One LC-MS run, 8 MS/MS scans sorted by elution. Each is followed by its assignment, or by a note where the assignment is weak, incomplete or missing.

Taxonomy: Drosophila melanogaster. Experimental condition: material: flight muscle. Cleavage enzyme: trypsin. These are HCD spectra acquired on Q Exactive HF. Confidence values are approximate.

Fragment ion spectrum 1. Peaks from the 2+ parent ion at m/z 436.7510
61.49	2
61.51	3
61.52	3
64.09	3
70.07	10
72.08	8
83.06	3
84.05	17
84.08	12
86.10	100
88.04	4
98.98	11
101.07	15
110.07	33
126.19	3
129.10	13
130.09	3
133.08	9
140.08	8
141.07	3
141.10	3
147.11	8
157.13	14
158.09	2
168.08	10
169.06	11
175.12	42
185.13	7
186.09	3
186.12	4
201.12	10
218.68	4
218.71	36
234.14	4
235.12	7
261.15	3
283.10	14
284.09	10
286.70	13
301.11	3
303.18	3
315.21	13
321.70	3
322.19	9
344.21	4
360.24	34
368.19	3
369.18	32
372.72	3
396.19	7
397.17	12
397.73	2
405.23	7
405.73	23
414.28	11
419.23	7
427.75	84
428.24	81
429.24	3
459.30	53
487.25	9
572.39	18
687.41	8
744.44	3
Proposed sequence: QGDIVK(+57.02)R [probable, 90%]
Mass error: -0.1 ppm; Protein: ATP synthase subunit alpha, mitochondrial (blw, P35381); Location: 126-132; Species: Drosophila melanogaster; Neutral mass: 871.487 Da; Residues whose order the peaks leave open: none
Ion assignments:
61.49	2	unassigned
61.51	3	unassigned
61.52	3	unassigned
64.09	3	unassigned
70.07	10	unassigned
72.08	8	imm. V
83.06	3	unassigned
84.05	17	imm. Q-17
84.08	12	unassigned
86.10	100	imm. L/I
88.04	4	imm. D
98.98	11	unassigned
101.07	15	a1
110.07	33	unassigned
126.19	3	unassigned
129.10	13	unassigned
130.09	3	unassigned
133.08	9	unassigned
140.08	8	unassigned
141.07	3	unassigned
141.10	3	unassigned
147.11	8	unassigned
157.13	14	unassigned
158.09	2	a2
168.08	10	b2-18
169.06	11	b2-17
175.12	42	y1
185.13	7	unassigned
186.09	3	b2
186.12	4	unassigned
201.12	10	unassigned
218.68	4	unassigned
218.71	36	unassigned
234.14	4	unassigned
235.12	7	unassigned
261.15	3	unassigned
283.10	14	b3-18
284.09	10	b3-17
286.70	13	y4^2
301.11	3	b3
303.18	3	unassigned
315.21	13	unassigned
321.70	3	unassigned
322.19	9	unassigned
344.21	4	y5^2
360.24	34	y2
368.19	3	unassigned
369.18	32	unassigned
372.72	3	y6^2
396.19	7	b4-18
397.17	12	b4-17
397.73	2	unassigned
405.23	7	unassigned
405.73	23	unassigned
414.28	11	unassigned
419.23	7	unassigned
427.75	84	parent-18^2
428.24	81	parent-17^2
429.24	3	unassigned
459.30	53	y3
487.25	9	unassigned
572.39	18	y4
687.41	8	y5
744.44	3	y6

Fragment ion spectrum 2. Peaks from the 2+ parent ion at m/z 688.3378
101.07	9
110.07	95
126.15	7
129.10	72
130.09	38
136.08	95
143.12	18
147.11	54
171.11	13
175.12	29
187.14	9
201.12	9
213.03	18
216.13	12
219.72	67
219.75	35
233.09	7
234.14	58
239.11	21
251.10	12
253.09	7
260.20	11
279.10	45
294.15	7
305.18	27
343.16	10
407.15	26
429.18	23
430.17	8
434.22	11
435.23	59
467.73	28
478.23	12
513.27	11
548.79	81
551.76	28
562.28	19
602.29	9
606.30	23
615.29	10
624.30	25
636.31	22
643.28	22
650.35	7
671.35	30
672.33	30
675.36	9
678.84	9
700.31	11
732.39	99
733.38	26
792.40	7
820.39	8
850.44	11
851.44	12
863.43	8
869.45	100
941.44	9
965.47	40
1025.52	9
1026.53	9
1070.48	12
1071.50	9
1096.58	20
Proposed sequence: YDAGVHGLQEASK selected as M+1 [confident, 99%]
Protein: Ubiquitin carboxyl-terminal hydrolase 7 (Usp7, Q9VYQ8); Location: 406-418; Species: Drosophila melanogaster; Neutral mass: 1374.661 Da (M+1 peak); Residues whose order the peaks leave open: none
Ion assignments:
101.07	9	imm. Q
110.07	95	imm. H
126.15	7	unassigned
129.10	72	y1-18
130.09	38	y1-17
136.08	95	imm. Y
143.12	18	GL-28 internal
147.11	54	y1
171.11	13	GL internal
175.12	29	unassigned
187.14	9	unassigned
201.12	9	unassigned
213.03	18	unassigned
216.13	12	y2-18
219.72	67	unassigned
219.75	35	unassigned
233.09	7	unassigned
234.14	58	y2
239.11	21	unassigned
251.10	12	a2
253.09	7	unassigned
260.20	11	unassigned
279.10	45	b2
294.15	7	unassigned
305.18	27	y3
343.16	10	DAGV internal
407.15	26	b4
429.18	23	unassigned
430.17	8	unassigned
434.22	11	y4
435.23	59	y8^2
467.73	28	unassigned
478.23	12	unassigned
513.27	11	y10^2
548.79	81	y11^2
551.76	28	unassigned
562.28	19	y5
602.29	9	unassigned
606.30	23	y12^2
615.29	10	a6
624.30	25	unassigned
636.31	22	unassigned
643.28	22	b6
650.35	7	unassigned
671.35	30	unassigned
672.33	30	unassigned
675.36	9	y6
678.84	9	parent-18^2
700.31	11	b7
732.39	99	y7
733.38	26	unassigned
792.40	7	unassigned
820.39	8	unassigned
850.44	11	unassigned
851.44	12	y8-18
863.43	8	unassigned
869.45	100	y8
941.44	9	b9
965.47	40	unassigned
1025.52	9	unassigned
1026.53	9	unassigned
1070.48	12	b10
1071.50	9	unassigned
1096.58	20	y11

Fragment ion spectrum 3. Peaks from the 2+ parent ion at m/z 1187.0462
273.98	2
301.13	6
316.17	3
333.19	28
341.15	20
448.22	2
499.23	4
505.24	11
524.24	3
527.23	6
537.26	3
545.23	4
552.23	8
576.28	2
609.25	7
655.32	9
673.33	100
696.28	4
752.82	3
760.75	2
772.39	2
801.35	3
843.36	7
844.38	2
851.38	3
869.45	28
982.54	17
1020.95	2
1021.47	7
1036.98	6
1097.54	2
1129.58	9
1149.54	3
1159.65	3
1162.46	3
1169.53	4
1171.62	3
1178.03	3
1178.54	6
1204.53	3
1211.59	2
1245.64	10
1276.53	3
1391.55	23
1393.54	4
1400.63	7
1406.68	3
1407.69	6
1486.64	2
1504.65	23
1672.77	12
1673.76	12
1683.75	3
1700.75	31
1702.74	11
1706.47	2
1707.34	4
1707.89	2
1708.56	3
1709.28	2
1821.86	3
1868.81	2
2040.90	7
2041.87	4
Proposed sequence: YHGGHGPHSTMNDLPVPAGDWK [confident, 99%]
Mass error: +0.9 ppm; Protein: RH19679p (COX7B, Q9VVG5); Location: 24-45; Species: Drosophila melanogaster; Neutral mass: 2372.078 Da; Residues whose order the peaks leave open: Y1-H2, G3-H5, P7-H8, S9-M11, W21-K22
Ion assignments:
273.98	2	unassigned
301.13	6	b2
316.17	3	y2-17
333.19	28	y2
341.15	20	PAGD internal
448.22	2	y3
499.23	4	unassigned
505.24	11	y4
524.24	3	a5
527.23	6	PAGDW internal
537.26	3	PVPAGD internal
545.23	4	unassigned
552.23	8	b5
576.28	2	y5
609.25	7	b6
655.32	9	y6-18
673.33	100	y6
696.28	4	b13^2
752.82	3	b14^2
760.75	2	unassigned
772.39	2	y7
801.35	3	b15^2
843.36	7	b8
844.38	2	unassigned
851.38	3	unassigned
869.45	28	y8
982.54	17	y9
1020.95	2	b20^2
1021.47	7	unassigned
1036.98	6	y20^2
1097.54	2	unassigned
1129.58	9	unassigned
1149.54	3	unassigned
1159.65	3	unassigned
1162.46	3	unassigned
1169.53	4	unassigned
1171.62	3	unassigned
1178.03	3	parent-18^2
1178.54	6	parent-17^2
1204.53	3	unassigned
1211.59	2	y11
1245.64	10	unassigned
1276.53	3	b12
1391.55	23	b13
1393.54	4	unassigned
1400.63	7	unassigned
1406.68	3	unassigned
1407.69	6	unassigned
1486.64	2	b14-18
1504.65	23	b14
1672.77	12	a16
1673.76	12	unassigned
1683.75	3	b16-17
1700.75	31	b16
1702.74	11	unassigned
1706.47	2	unassigned
1707.34	4	unassigned
1707.89	2	unassigned
1708.56	3	unassigned
1709.28	2	unassigned
1821.86	3	y17
1868.81	2	unassigned
2040.90	7	b20
2041.87	4	unassigned

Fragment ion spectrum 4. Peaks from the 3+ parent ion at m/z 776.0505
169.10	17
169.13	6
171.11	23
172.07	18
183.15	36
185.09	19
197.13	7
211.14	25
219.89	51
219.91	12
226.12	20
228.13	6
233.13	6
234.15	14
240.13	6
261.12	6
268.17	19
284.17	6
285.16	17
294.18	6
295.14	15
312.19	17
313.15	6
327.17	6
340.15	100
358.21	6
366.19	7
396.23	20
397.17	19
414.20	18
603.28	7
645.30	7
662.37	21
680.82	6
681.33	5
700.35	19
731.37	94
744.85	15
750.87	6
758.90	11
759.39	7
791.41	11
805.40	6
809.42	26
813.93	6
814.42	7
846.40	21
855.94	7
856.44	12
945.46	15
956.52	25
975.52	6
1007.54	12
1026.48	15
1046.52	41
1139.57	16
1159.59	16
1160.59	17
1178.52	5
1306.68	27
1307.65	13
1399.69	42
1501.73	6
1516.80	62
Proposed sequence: NGIDNTPLTPYLDEEQLQHK selected as M+1 [probable, 85%]
Neutral mass: 2325.130 Da (M+1 peak); Residues whose order the peaks leave open: N1-G2, D4-T6, P7-L8, P10-Y11, D13-Q18, H19-K20
Ion assignments:
169.10	17	unassigned
169.13	6	unassigned
171.11	23	unassigned
172.07	18	b2
183.15	36	unassigned
185.09	19	unassigned
197.13	7	unassigned
211.14	25	unassigned
219.89	51	unassigned
219.91	12	unassigned
226.12	20	unassigned
228.13	6	unassigned
233.13	6	unassigned
234.15	14	unassigned
240.13	6	unassigned
261.12	6	unassigned
268.17	19	unassigned
284.17	6	y2
285.16	17	b3
294.18	6	unassigned
295.14	15	unassigned
312.19	17	unassigned
313.15	6	unassigned
327.17	6	unassigned
340.15	100	unassigned
358.21	6	unassigned
366.19	7	unassigned
396.23	20	unassigned
397.17	19	unassigned
414.20	18	unassigned
603.28	7	unassigned
645.30	7	unassigned
662.37	21	unassigned
680.82	6	unassigned
681.33	5	unassigned
700.35	19	y11^2
731.37	94	unassigned
744.85	15	unassigned
750.87	6	y12^2
758.90	11	unassigned
759.39	7	unassigned
791.41	11	unassigned
805.40	6	unassigned
809.42	26	unassigned
813.93	6	unassigned
814.42	7	unassigned
846.40	21	unassigned
855.94	7	y14^2
856.44	12	y14^2 iso1
945.46	15	unassigned
956.52	25	unassigned
975.52	6	unassigned
1007.54	12	unassigned
1026.48	15	y8
1046.52	41	unassigned
1139.57	16	y9
1159.59	16	unassigned
1160.59	17	unassigned
1178.52	5	unassigned
1306.68	27	unassigned
1307.65	13	unassigned
1399.69	42	y11
1501.73	6	unassigned
1516.80	62	unassigned

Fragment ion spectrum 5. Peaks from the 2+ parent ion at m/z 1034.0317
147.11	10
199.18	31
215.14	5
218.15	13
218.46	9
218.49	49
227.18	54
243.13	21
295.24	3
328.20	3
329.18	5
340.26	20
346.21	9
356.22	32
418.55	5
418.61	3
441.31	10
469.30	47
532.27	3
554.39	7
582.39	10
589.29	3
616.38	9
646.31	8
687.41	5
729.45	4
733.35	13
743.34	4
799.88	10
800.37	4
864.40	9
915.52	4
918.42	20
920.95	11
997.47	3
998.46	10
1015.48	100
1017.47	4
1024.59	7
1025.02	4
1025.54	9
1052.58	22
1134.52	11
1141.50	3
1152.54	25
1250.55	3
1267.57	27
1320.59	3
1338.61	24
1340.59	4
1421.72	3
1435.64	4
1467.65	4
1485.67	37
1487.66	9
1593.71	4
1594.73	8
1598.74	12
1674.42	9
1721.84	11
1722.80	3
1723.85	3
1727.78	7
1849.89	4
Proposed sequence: unidentified
Neutral mass: 2066.049 Da

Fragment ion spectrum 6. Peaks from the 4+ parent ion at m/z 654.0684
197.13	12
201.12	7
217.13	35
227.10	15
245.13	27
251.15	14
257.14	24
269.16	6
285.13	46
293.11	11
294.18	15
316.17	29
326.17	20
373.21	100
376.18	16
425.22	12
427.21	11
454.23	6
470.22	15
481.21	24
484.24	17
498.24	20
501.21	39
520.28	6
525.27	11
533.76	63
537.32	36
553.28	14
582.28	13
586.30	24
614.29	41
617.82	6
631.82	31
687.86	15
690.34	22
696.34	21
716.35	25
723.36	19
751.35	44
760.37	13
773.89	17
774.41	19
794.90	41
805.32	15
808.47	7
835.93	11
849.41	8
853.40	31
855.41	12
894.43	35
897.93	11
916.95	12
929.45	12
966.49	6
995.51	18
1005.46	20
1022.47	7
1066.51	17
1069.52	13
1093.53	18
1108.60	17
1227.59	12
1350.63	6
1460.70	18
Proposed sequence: HFTDIHPFAPVEQAQGFHQMFK selected as M+1 [confident, 99%]
Protein: Glycine cleavage system P protein (Gldc, Q9VH09); Location: 551-572; Species: Drosophila melanogaster; Neutral mass: 2612.244 Da (M+1 peak); Residues whose order the peaks leave open: H1-F2, T3-D4, P7-F8, A14-Q15, G16-F17, F21-K22
Ion assignments:
197.13	12	PV internal
201.12	7	unassigned
217.13	35	PF-28 internal
227.10	15	unassigned
245.13	27	PF internal
251.15	14	IH internal
257.14	24	a2
269.16	6	unassigned
285.13	46	b2
293.11	11	unassigned
294.18	15	y2
316.17	29	PFA internal
326.17	20	PVE internal
373.21	100	unassigned
376.18	16	b6^2
425.22	12	y3
427.21	11	unassigned
454.23	6	unassigned
470.22	15	QGFH internal
481.21	24	unassigned
484.24	17	unassigned
498.24	20	b8^2
501.21	39	b4
520.28	6	unassigned
525.27	11	PVEQA internal
533.76	63	b9^2
537.32	36	unassigned
553.28	14	y4
582.28	13	b10^2
586.30	24	a5
614.29	41	b5
617.82	6	unassigned
631.82	31	b11^2
687.86	15	unassigned
690.34	22	y5
696.34	21	b12^2
716.35	25	y12-18^2
723.36	19	a6
751.35	44	b6
760.37	13	b13^2
773.89	17	unassigned
774.41	19	unassigned
794.90	41	unassigned
805.32	15	unassigned
808.47	7	unassigned
835.93	11	unassigned
849.41	8	unassigned
853.40	31	unassigned
855.41	12	unassigned
894.43	35	y7
897.93	11	unassigned
916.95	12	unassigned
929.45	12	unassigned
966.49	6	unassigned
995.51	18	unassigned
1005.46	20	y8-17
1022.47	7	unassigned
1066.51	17	b9
1069.52	13	unassigned
1093.53	18	y9
1108.60	17	unassigned
1227.59	12	unassigned
1350.63	6	y11
1460.70	18	unassigned

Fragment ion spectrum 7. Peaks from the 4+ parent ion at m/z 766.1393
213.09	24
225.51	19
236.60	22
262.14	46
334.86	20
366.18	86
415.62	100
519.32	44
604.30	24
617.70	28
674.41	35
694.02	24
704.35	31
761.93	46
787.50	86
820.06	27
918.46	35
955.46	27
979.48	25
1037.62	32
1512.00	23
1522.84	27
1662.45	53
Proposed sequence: DLHSGVFGGTVHEAMPDLC(+57.02)HLLSILVDK selected as M+1 [probable, 90%]
Protein: Carnosine dipeptidase 2, isoform A (Cndp2, Q8MT58); Location: 230-257; Species: Drosophila melanogaster; Neutral mass: 3060.528 Da (M+1 peak); Residues whose order the peaks leave open: D1-H3, S4-H12, E13-M15, P16-C19, H20-L21, S23-V26, D27-K28
Ion assignments:
213.09	24	PD internal
225.51	19	unassigned
236.60	22	unassigned
262.14	46	y2
334.86	20	unassigned
366.18	86	b3
415.62	100	unassigned
519.32	44	y9^2
604.30	24	b12^2
617.70	28	unassigned
674.41	35	y6
694.02	24	unassigned
704.35	31	unassigned
761.93	46	y13^2
787.50	86	y7
820.06	27	unassigned
918.46	35	y16-18^2
955.46	27	unassigned
979.48	25	unassigned
1037.62	32	y9
1512.00	23	unassigned
1522.84	27	y13
1662.45	53	unassigned

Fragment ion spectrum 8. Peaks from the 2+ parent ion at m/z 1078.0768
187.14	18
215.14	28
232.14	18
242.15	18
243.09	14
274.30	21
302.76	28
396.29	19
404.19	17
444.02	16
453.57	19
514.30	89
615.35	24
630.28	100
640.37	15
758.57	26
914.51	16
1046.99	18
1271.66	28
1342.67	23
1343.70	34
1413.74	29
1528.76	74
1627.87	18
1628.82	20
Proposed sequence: TLLQAVDAALDEIWTPELR selected as M+1 [probable, 90%]
Neutral mass: 2154.139 Da (M+1 peak); Residues whose order the peaks leave open: T1-L2, L3-V6, L10-E12, I13-W14, P16-R19
Ion assignments:
187.14	18	a2
215.14	28	b2
232.14	18	unassigned
242.15	18	LQ internal
243.09	14	unassigned
274.30	21	unassigned
302.76	28	unassigned
396.29	19	unassigned
404.19	17	unassigned
444.02	16	unassigned
453.57	19	unassigned
514.30	89	y4
615.35	24	y5
630.28	100	unassigned
640.37	15	unassigned
758.57	26	unassigned
914.51	16	y7
1046.99	18	unassigned
1271.66	28	y10
1342.67	23	unassigned
1343.70	34	unassigned
1413.74	29	y12
1528.76	74	y13
1627.87	18	unassigned
1628.82	20	unassigned